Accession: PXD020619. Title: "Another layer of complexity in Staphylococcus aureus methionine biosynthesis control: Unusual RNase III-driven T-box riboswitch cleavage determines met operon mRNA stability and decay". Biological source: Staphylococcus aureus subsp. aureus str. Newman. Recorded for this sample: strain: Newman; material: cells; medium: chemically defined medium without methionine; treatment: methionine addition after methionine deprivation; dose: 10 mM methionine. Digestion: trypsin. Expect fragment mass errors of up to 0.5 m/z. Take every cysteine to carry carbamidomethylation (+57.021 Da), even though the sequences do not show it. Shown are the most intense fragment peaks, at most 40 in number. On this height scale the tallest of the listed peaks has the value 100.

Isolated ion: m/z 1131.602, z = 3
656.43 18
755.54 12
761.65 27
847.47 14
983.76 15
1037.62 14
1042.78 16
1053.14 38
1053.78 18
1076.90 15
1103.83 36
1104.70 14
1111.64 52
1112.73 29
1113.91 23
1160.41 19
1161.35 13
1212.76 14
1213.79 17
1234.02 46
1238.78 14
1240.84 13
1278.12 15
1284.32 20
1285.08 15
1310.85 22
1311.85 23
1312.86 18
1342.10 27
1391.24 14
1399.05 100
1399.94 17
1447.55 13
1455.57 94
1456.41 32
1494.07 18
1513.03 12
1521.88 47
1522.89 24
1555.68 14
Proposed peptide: no confident match
Precursor neutral mass: 3391.784 Da